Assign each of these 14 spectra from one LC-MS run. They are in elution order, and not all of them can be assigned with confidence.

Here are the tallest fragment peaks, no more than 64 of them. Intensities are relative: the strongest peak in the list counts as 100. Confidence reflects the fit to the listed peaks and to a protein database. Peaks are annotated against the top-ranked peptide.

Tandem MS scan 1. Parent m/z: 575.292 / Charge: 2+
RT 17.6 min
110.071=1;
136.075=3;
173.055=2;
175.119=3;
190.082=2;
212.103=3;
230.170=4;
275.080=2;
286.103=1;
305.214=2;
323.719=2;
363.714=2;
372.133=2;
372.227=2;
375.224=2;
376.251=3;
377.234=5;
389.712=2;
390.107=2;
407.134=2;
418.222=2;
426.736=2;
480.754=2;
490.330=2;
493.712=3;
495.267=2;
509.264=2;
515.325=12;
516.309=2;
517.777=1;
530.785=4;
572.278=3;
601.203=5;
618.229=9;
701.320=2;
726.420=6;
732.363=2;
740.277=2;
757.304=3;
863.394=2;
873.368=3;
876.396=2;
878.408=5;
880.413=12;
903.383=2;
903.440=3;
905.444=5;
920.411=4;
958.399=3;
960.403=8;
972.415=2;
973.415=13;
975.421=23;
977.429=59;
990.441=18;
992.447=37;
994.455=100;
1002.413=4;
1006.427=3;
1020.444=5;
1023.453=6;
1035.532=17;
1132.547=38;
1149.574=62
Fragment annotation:
- 173.06: y2-NH3
- 190.08: y2
- 305.21: intact tag
- 363.71: b4-NH3 2+
- 372.23: b4 2+
- 376.25: b1
- 390.11: y4-NH3
- 407.13: y4
- 480.75: b6 2+
- 509.26: b7 2+
- 515.33: b2-NH3
- 601.20: y6-NH3
- 618.23: y6
- 726.42: b4-NH3
- 757.30: y7-NH3
- 1149.57: parent
Ranking:
1) [+304.2071]-ARPNC[+57.0215]GGN (prob. 0.80)

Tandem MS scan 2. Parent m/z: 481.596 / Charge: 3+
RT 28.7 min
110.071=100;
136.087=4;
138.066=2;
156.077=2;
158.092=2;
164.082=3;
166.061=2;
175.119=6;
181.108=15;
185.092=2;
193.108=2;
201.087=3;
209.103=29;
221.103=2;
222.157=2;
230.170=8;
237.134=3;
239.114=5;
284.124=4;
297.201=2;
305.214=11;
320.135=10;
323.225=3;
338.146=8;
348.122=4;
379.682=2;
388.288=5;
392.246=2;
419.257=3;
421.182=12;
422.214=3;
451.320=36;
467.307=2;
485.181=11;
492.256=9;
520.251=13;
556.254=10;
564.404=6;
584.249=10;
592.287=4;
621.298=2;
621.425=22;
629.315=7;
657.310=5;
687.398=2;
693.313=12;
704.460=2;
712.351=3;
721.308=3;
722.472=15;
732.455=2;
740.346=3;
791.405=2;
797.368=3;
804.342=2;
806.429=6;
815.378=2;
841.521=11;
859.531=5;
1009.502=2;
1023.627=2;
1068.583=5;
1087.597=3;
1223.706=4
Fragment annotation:
- 110.07: imm H
- 181.11: a2
- 201.09: int. AE
- 209.10: b2
- 221.10: int. HT-H2O
- 237.13: int. VH
- 239.11: int. HT
- 305.21: intact tag
- 320.14: b3-H2O
- 338.15: b3
- 348.12: int. AEM[+15.9949]
- 421.18: b4-CH4SO
- 451.32: y1
- 485.18: b4
- 520.25: b5-CH4SO
- 556.25: a5
- 564.40: y2
- 584.25: b5
- 621.43: y3
- 657.31: b6-CH4SO
- 693.31: a6
- 704.46: y4-H2O
- 721.31: b6
- 722.47: y4
- 804.34: b7-H2O
- 815.38: b8-CH4SO
- 841.52: y5-H2O
- 859.53: y5
Ranking:
1) HAEM[+15.9949]VHTGLK[+304.2071] (prob. 0.99)
PTMs: oxidation on M4 and a TMTpro tag on K10; Elemental formula: C56[13C]7H104N16[15N]2O18S; Calculated mass: 1441.7672 Da; Cleavages seen: 8 of 9; Protein match: Adenylyl cyclase-associated protein 1 (Cap1, P40124); Residues the ladder does not order: H1-A2

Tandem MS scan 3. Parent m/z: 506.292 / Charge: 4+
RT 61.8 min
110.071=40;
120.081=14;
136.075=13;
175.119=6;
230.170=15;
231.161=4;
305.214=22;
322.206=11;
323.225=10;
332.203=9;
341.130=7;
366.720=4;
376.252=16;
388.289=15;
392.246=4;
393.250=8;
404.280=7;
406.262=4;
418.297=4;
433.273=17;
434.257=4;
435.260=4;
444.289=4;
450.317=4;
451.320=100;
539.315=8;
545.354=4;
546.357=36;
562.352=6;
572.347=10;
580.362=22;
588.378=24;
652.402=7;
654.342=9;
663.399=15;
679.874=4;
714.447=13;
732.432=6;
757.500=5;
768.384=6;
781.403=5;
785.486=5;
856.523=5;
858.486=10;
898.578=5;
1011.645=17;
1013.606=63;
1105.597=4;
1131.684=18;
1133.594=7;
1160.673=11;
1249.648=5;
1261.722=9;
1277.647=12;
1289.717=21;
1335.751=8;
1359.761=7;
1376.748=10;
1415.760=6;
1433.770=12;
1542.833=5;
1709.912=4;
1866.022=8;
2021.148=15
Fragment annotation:
- 110.07: imm H
- 120.08: imm F
- 231.16: b1 2+
- 305.21: intact tag
- 366.72: y4 2+
- 393.25: b4 2+
- 451.32: y1
- 572.35: b2-NH3
- 588.38: y2
- 679.87: b9-H2O 2+
- 732.43: y4
- 898.58: b5
- 1013.61: b6
- 1160.67: b7
- 1261.72: a8
- 1289.72: b8
- 1376.75: b9
- 1415.76: b10-H2O
- 1433.77: b10
- 1542.83: y11-H2O
- 2021.15: parent
Ranking:
1) [+304.2071]-RQPVLDFESGHK[+304.2071] via the M+1 peak (prob. 0.99)
PTMs: a TMTpro tag on the N-terminus and a TMTpro tag on K12; Elemental formula: C78[13C]14H147N21[15N]4O25; Calculated mass: 2020.1351 Da; Cleavages seen: 9 of 11; Protein match: DDB1- and CUL4-associated factor 8 (Dcaf8, Q8N7N5); Residues the ladder does not order: Q2-V4

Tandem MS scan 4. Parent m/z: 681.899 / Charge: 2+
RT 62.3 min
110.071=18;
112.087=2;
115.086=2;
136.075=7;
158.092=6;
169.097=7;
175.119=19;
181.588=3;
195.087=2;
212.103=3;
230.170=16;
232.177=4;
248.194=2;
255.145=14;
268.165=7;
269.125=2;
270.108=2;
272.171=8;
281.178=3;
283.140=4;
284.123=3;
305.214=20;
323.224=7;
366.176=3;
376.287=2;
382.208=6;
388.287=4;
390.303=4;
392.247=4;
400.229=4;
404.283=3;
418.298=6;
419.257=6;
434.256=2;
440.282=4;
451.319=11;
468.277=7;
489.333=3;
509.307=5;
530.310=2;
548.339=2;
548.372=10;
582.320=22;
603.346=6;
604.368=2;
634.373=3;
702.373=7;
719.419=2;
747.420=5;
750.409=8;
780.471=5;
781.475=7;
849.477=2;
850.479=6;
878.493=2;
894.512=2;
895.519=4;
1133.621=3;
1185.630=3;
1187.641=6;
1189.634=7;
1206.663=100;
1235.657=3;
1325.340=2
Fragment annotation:
- 112.09: imm R-NH3
- 136.08: imm Y
- 158.09: y1-NH3
- 175.12: y1
- 255.15: y2-NH3
- 268.17: int. PAV
- 272.17: y2
- 283.14: int. NPA
- 305.21: intact tag
- 382.21: int. NPAV
- 400.23: y3
- 440.28: a1
- 468.28: b1
- 509.31: int. PAVIQ
- 582.32: b2
- 750.41: b4
- 780.47: y7
- 781.48: y7 isotope
- 849.48: b5
- 850.48: b5 isotope
- 894.51: y8
- 895.52: y8 isotope
Ranking:
1) [+304.2071]-YNPAVIQPR via the M+1 peak (prob. 0.99)
PTMs: a TMTpro tag on the N-terminus; Elemental formula: C56[13C]7H101N15[15N]2O16; Calculated mass: 1360.7788 Da; Cleavages seen: 7 of 8; Protein match: Copper-transporting ATPase 1 (Atp7a, Q64430); Residues the ladder does not order: P3-A4

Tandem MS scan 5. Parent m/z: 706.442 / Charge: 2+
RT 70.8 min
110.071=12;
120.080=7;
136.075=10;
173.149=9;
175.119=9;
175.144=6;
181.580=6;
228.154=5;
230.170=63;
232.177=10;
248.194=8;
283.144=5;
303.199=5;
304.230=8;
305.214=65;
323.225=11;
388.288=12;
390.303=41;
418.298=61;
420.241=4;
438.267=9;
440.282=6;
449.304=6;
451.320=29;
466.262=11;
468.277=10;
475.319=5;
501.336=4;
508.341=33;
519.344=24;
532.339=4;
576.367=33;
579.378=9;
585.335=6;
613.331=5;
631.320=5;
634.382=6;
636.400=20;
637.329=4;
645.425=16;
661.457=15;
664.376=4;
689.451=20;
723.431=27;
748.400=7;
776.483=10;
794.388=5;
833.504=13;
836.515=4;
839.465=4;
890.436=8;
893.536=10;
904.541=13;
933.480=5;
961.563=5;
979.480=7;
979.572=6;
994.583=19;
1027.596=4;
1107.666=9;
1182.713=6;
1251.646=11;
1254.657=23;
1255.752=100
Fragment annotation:
- 305.21: intact tag
- 390.30: a1
- 418.30: b1
- 438.27: y7-H2O 2+
- 451.32: y1
- 501.34: b2-H2O
- 508.34: y2
- 519.34: b2
- 576.37: b3
- 579.38: y3
- 636.40: y4
- 661.46: a4
- 689.45: b4
- 723.43: y5
- 776.48: b5
- 833.50: b6
- 836.52: y6
- 893.54: y7
- 904.54: b7
- 961.56: b8
- 994.58: y8
Ranking:
1) [+304.2071]-LTGLSGAGK[+304.2071] (prob. 0.99)
PTMs: a TMTpro tag on the N-terminus and a TMTpro tag on K9; Elemental formula: C50[13C]14H112N12[15N]4O18; Calculated mass: 1410.8692 Da; Cleavages seen: 8 of 8; Termini: one end was not made by the enzyme; Residues the ladder does not order: none

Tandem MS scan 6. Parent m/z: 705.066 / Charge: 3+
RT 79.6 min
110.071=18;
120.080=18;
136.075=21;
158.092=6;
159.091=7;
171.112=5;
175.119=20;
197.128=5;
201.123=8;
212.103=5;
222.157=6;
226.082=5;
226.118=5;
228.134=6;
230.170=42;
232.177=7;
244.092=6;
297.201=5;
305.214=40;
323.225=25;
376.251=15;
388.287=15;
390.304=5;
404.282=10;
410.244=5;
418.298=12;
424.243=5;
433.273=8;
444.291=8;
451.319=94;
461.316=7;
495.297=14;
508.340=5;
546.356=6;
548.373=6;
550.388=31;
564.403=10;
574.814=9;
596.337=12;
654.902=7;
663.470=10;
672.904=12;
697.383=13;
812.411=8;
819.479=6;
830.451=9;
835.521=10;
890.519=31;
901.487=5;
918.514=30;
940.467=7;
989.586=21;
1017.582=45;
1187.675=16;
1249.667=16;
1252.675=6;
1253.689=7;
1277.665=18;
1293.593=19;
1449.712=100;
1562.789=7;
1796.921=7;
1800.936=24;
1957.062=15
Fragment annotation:
- 305.21: intact tag
- 424.24: b5 2+
- 451.32: y1
- 461.32: b1
- 550.39: y2
- 574.81: b8 2+
- 663.47: y3
- 830.45: b5-NH3
- 835.52: y5
- 890.52: a6
- 901.49: b6-NH3
- 918.51: b6
- 989.59: a7
- 1017.58: b7
- 1249.67: a9
- 1277.67: b9
- 1449.71: b11
- 1562.79: b12
Ranking:
1) [+304.2071]-RPASMAVMEGDLVK[+304.2071] via the M+1 peak (prob. 0.99)
PTMs: a TMTpro tag on the N-terminus and a TMTpro tag on K14; Elemental formula: C79[13C]14H160N20[15N]4O26S2; Calculated mass: 2111.1728 Da; Cleavages seen: 9 of 13; Protein match: Rho GTPase-activating protein 17 (Arhgap17, Q3UIA2); Residues the ladder does not order: P2-M5, G10-D11

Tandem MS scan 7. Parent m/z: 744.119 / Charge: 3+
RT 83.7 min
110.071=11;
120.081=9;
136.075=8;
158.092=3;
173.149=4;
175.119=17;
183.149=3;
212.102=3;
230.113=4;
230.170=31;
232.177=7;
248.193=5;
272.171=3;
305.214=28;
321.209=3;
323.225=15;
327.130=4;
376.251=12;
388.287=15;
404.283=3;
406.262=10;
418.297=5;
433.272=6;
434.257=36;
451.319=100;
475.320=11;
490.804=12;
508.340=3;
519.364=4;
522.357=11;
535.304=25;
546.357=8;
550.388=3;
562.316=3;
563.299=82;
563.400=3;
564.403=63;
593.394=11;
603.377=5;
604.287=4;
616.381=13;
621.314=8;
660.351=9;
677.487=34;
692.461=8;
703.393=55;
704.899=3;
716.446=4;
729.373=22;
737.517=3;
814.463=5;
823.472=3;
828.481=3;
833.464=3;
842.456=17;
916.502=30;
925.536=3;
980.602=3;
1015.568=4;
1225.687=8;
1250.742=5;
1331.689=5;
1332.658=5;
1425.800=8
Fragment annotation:
- 305.21: intact tag
- 451.32: y1
- 490.80: b3 2+
- 522.36: y2
- 593.39: y3
- 692.46: y4
- 737.52: b1
- 980.60: b3
- 1225.69: b6
- 1250.74: y10
- 1425.80: b8
Ranking:
1) [+304.2071]-K[+304.2071]QN[+0.9840]GMGLSIVAAK[+304.2071] (prob. 0.98)
PTMs: a TMTpro tag on the N-terminus, a TMTpro tag on K1, deamidation on N3 and a TMTpro tag on K13; Elemental formula: C80[13C]21H175N19[15N]6O27S; Calculated mass: 2229.3337 Da; Cleavages seen: 8 of 12; Protein match: Afadin (Afdn, Q9QZQ1); Residues the ladder does not order: Q2-N3, G4-G6, L7-S8

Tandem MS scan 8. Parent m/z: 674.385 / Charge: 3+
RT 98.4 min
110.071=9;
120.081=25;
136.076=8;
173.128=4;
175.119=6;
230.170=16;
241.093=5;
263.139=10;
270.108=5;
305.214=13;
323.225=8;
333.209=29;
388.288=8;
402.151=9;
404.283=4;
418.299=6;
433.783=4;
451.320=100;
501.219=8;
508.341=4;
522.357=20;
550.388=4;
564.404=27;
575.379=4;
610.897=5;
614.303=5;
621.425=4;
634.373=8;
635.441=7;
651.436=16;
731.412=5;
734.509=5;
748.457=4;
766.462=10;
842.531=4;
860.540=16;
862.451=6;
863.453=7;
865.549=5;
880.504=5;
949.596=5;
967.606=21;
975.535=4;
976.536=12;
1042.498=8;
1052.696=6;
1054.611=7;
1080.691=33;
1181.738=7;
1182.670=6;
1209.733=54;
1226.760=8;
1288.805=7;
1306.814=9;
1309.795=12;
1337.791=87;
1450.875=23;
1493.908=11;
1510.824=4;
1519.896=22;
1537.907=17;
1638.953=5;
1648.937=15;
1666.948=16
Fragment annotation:
- 120.08: imm F
- 136.08: imm Y
- 305.21: intact tag
- 451.32: y1
- 550.39: y2
- 621.43: y3
- 865.55: y5
- 1042.50: b7
- 1510.82: y11-NH3
Ranking:
1) [+304.2071]-TSYEAGELPFAVK[+304.2071] via the M+1 peak (prob. 0.40)

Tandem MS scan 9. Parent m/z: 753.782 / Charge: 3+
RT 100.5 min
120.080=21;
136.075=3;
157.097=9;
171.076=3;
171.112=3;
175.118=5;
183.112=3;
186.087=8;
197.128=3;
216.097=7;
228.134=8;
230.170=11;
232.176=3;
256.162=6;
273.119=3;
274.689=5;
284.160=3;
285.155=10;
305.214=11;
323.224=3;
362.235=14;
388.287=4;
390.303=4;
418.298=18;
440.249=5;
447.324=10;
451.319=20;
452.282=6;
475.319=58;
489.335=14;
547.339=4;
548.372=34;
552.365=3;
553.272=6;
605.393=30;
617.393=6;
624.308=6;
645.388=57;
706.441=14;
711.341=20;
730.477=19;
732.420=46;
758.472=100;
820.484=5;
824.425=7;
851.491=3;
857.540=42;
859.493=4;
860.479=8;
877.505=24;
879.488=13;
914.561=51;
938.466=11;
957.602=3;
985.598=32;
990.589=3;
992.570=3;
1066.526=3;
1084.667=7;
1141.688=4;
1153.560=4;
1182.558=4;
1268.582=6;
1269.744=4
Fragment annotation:
- 157.10: int. VG
- 171.08: int. P[+15.9949]G
- 171.11: int. GI
- 186.09: int. GQ
- 216.10: int. NT
- 228.13: int. VGA
- 273.12: int. GNT
- 274.69: y2 2+
- 284.16: int. IP[+15.9949]G
- 285.16: int. VGQ
- 305.21: intact tag
- 362.24: b1
- 440.25: int. P[+15.9949]GIVG
- 447.32: a2
- 451.32: y1
- 475.32: b2
- 548.37: y2
- 605.39: y3
- 617.39: a4
- 645.39: b4
- 706.44: y4
- 730.48: a5
- 758.47: b5
- 820.48: y5
- 857.54: b6
- 859.49: y6-H2O
- 860.48: y6-NH3
- 877.51: y6
- 914.56: b7
- 957.60: a8
- 985.60: b8
- 990.59: y7
- 1084.67: b9
- 1141.69: b10
- 1269.74: b11
Ranking:
1) [+304.2071]-GIP[+15.9949]GIVGAVGQIGNTGPK[+304.2071] (prob. 0.75)

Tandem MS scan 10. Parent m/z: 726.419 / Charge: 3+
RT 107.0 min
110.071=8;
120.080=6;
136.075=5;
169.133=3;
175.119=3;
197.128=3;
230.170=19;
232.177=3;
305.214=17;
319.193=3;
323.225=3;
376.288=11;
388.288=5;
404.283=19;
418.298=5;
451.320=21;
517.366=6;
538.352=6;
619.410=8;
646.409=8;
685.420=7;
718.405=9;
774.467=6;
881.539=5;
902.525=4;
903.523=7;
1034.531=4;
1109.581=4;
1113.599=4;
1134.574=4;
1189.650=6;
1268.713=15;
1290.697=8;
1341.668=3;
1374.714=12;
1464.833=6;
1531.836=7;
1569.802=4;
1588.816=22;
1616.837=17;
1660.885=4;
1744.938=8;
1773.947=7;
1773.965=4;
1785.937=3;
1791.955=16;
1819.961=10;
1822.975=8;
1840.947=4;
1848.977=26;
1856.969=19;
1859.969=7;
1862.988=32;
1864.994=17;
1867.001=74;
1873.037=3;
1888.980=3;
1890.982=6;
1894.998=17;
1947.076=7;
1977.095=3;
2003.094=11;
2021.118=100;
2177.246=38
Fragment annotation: no assignments
Ranking: not identified

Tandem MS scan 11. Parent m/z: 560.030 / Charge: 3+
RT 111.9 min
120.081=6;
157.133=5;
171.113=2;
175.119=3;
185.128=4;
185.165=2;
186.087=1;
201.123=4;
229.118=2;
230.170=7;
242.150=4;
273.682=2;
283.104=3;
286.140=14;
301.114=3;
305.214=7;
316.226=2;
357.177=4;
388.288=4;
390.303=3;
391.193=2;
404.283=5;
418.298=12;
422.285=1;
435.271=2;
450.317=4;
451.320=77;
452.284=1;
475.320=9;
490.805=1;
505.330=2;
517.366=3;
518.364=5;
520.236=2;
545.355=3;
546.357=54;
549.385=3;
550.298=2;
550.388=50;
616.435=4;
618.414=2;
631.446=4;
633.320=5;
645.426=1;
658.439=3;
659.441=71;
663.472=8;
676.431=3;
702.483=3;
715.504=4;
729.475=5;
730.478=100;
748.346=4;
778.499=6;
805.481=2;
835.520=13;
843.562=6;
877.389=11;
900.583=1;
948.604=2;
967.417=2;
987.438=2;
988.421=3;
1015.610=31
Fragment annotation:
- 157.13: int. AI-CO
- 171.11: int. IG
- 185.13: int. AI
- 201.12: int. DL-CO
- 229.12: int. DL
- 242.15: int. GAI
- 286.14: int. IGD
- 305.21: intact tag
- 357.18: int. AIGD
- 390.30: a1
- 418.30: b1
- 451.32: y1
- 475.32: b2
- 518.36: a3
- 546.36: b3
- 550.39: y2
- 631.45: a4
- 659.44: b4
- 663.47: y3
- 702.48: a5
- 730.48: b5
- 778.50: y4
- 835.52: y5
- 843.56: b6
- 900.58: b7
- 948.60: y6
- 1015.61: b8
Ranking:
1) [+304.2071]-IGAIAIGDLVK[+304.2071] (prob. 0.99)
PTMs: a TMTpro tag on the N-terminus and a TMTpro tag on K11; Elemental formula: C65[13C]14H138N14[15N]4O20; Calculated mass: 1677.0686 Da; Cleavages seen: 10 of 10; Protein match: T-complex protein 1 subunit beta (Cct2, P80314); Termini: one end was not made by the enzyme; Residues the ladder does not order: none

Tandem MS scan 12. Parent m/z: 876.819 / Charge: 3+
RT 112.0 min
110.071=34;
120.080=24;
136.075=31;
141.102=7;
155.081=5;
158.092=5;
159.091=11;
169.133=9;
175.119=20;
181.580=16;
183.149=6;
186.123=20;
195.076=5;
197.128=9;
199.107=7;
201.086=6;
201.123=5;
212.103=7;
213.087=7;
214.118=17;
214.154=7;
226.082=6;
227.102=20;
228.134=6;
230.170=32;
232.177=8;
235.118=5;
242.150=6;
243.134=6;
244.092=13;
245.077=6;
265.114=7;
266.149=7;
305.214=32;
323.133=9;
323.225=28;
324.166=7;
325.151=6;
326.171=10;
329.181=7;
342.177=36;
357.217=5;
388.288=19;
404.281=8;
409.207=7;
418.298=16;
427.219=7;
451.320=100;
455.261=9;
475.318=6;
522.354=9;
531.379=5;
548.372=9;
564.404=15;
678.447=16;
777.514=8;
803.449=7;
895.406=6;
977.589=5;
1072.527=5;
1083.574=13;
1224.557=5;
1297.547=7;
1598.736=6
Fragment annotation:
- 186.12: a2
- 214.12: b2
- 305.21: intact tag
- 324.17: b3-H2O
- 325.15: b3-NH3
- 326.17: int. PEV
- 329.18: int. TIN
- 342.18: b3
- 427.22: int. PEVT
- 451.32: y1
- 455.26: b4
- 564.40: y2
- 678.45: y3
- 777.51: y4
- 977.59: y6
Ranking:
1) NVQLPEVTINEETALAEVNLK[+304.2071] (prob. 0.90)
PTMs: a TMTpro tag on K21; Elemental formula: C109[13C]7H195N27[15N]2O39; Calculated mass: 2627.4343 Da; Cleavages seen: 8 of 20; Protein match: Exosome complex component RRP43 (Exosc8, Q9D753); Residues the ladder does not order: N1-V2, P5-L15, A16-E17

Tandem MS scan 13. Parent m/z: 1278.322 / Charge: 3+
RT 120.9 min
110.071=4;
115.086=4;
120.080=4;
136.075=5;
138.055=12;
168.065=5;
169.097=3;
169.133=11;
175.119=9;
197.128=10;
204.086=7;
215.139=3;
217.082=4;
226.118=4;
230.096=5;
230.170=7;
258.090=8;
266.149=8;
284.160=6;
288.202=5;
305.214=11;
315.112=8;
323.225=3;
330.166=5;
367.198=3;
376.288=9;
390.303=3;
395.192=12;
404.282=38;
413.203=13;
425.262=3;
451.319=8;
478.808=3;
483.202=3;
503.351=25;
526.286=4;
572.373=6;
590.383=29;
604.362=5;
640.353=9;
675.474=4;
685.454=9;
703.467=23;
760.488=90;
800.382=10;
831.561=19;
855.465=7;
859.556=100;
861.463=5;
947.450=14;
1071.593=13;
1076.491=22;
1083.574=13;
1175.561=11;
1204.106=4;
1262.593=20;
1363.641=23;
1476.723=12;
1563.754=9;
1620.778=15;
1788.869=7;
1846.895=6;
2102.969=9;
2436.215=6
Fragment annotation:
- 110.07: imm H
- 120.08: imm F
- 169.10: int. PA
- 169.13: int. VP-CO
- 175.12: y1
- 197.13: int. VP
- 215.14: int. LT
- 217.08: int. SE
- 226.12: int. GPA
- 230.10: int. PC[+57.0215]-CO
- 258.09: int. PC[+57.0215]
- 266.15: int. PVS-H2O
- 284.16: int. PVS
- 288.20: y2
- 305.21: intact tag
- 315.11: int. PC[+57.0215]G
- 330.17: int. SEL
- 376.29: a1
- 404.28: b1
- 413.20: int. PVSE
- 425.26: y3
- 483.20: int. PC[+57.0215]GPA
- 503.35: b2
- 526.29: int. PVSEL
- 572.37: b3-H2O
- 590.38: b3
- 640.35: y6
- 675.47: a4
- 685.45: b4-H2O
- 703.47: b4
- 760.49: b5
- 800.38: y7
- 831.56: a6
- 859.56: b6
- 947.45: y8
- 1076.49: y9
- 1175.56: y10
- 1262.59: y11
- 1363.64: y12
- 1476.72: y13
- 1563.75: y14
- 1620.78: y15
- 1788.87: y17
- 2102.97: y20
Ranking:
1) [+304.2071]-VVSIGVPVSELLDDPC[+57.0215]GPAGSLTSVEFC[+57.0215]GGTHLR via the M+3 peak (prob. 0.99)
PTMs: a TMTpro tag on the N-terminus, carbamidomethylation on C16 and carbamidomethylation on C28; Elemental formula: C160[13C]7H270N42[15N]2O54S2; Calculated mass: 3828.9351 Da; Cleavages seen: 21 of 33; Protein match: Alanine--tRNA ligase, cytoplasmic (Aars1, Q8BGQ7); Residues the ladder does not order: P7-D14, P15-G17, P18-A19, G29-T31

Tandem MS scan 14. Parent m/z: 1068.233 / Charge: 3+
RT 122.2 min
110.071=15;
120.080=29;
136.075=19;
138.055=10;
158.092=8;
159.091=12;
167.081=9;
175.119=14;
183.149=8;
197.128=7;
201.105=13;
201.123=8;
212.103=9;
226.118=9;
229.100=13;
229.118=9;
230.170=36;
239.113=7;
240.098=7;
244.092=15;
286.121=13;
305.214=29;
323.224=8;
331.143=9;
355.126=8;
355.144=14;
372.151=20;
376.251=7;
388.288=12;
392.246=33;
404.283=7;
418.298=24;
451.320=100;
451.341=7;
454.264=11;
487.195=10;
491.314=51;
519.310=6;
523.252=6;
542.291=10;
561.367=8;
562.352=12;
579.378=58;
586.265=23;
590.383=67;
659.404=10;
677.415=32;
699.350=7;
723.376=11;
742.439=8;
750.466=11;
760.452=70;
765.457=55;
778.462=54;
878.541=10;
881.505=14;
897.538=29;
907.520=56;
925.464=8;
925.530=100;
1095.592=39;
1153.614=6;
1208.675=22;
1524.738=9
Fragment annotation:
- 120.08: imm F
- 159.09: imm W
- 201.11: int. PM-CO
- 201.12: int. LD-CO
- 229.10: int. PM
- 229.12: int. LD
- 244.09: int. DQ
- 286.12: int. PMG
- 305.21: intact tag
- 331.14: int. LGC[+57.0215]
- 372.15: int. DQQ
- 392.25: b1
- 451.32: y1
- 487.20: int. PMGSN
- 491.31: b2
- 561.37: y2-H2O
- 562.35: y2-NH3
- 579.38: y2
- 586.27: int. PMGSNV
- 590.38: b3
- 659.40: b4-H2O
- 677.42: b4
- 750.47: a5
- 760.45: b5-H2O
- 765.46: y3
- 778.46: b5
- 878.54: y4
- 897.54: a6
- 907.52: b6-H2O
- 925.53: b6
- 1095.59: y6
- 1153.61: b8
- 1208.68: y7
Ranking:
1) [+304.2071]-SVVSTFPMGSNVLDQQLGC[+57.0215]LWQK[+304.2071] (prob. 0.99)
PTMs: a TMTpro tag on the N-terminus, carbamidomethylation on C19 and a TMTpro tag on K23; Elemental formula: C130[13C]14H230N32[15N]4O41S2; Calculated mass: 3201.6812 Da; Cleavages seen: 13 of 22; Protein match: WD repeat-containing protein 1 (Wdr1, O88342); Termini: one end was not made by the enzyme; Residues the ladder does not order: P7-M8, G9-Q16, G18-C19

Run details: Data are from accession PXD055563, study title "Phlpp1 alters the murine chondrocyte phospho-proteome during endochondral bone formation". In terms of species, the sample is from Mus musculus. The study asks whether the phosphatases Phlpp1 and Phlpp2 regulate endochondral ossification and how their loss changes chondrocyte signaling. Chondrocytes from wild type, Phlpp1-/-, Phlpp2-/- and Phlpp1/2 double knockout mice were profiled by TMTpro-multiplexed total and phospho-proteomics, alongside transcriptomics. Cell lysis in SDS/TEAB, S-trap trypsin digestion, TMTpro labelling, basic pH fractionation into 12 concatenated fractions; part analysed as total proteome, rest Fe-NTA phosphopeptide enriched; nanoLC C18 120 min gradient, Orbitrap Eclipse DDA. The sample: material: chondrocytes; extract: total protein (unenriched); fraction: 06. Peptides were generated by digestion with trypsin.